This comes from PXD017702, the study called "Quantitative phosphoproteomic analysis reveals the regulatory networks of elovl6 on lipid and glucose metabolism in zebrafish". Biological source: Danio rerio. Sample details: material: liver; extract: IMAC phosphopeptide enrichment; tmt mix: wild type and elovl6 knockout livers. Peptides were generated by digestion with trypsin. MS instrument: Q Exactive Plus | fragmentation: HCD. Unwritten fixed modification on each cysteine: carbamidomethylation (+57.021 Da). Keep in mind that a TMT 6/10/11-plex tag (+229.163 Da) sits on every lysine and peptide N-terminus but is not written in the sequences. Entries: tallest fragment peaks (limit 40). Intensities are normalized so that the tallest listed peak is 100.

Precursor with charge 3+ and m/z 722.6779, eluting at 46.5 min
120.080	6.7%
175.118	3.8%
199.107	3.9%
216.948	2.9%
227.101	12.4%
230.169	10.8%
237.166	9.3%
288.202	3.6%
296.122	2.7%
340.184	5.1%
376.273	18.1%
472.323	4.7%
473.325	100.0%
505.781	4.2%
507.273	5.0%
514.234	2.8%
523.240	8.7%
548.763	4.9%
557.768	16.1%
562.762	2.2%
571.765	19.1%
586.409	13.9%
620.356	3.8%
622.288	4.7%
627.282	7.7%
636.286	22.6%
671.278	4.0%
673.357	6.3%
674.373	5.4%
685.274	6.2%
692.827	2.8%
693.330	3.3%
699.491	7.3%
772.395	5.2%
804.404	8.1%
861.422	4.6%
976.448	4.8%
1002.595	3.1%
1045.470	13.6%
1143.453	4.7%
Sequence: GGYLS(ph)DGDS(ph)PELLPK (near certain, 99%)
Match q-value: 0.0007
Protein: Rho GTPase-activating protein SYDE1 (syde1, E7FA87)
Residues: 389-403
Taxon: Danio rerio
Precursor neutral mass: 2165.012 Da
Identified fragments:
120.080	6.7% "unassigned"
175.118	3.8% "unassigned"
199.107	3.9% "internal PE-CO"
216.948	2.9% "unassigned"
227.101	12.4% "internal PE"
230.169	10.8% "whole tag"
237.166	9.3% "y2(2+)"
288.202	3.6% "unassigned"
296.122	2.7% "unassigned"
340.184	5.1% "internal PEL"
376.273	18.1% "y1"
472.323	4.7% "unassigned"
473.325	100.0% "y2"
505.781	4.2% "unassigned"
507.273	5.0% "b3"
514.234	2.8% "unassigned"
523.240	8.7% "unassigned"
548.763	4.9% "unassigned"
557.768	16.1% "unassigned"
562.762	2.2% "unassigned"
571.765	19.1% "unassigned"
586.409	13.9% "y3"
620.356	3.8% "b4"
622.288	4.7% "unassigned"
627.282	7.7% "y14(3+)"
636.286	22.6% "unassigned"
671.278	4.0% "unassigned"
673.357	6.3% "unassigned"
674.373	5.4% "unassigned"
685.274	6.2% "unassigned"
692.827	2.8% "unassigned"
693.330	3.3% "unassigned"
699.491	7.3% "y4"
772.395	5.2% "unassigned"
804.404	8.1% "b6-H3PO4"
861.422	4.6% "b7-H3PO4"
976.448	4.8% "b8-H3PO4"
1002.595	3.1% "unassigned"
1045.470	13.6% "unassigned"
1143.453	4.7% "b9-H3PO4"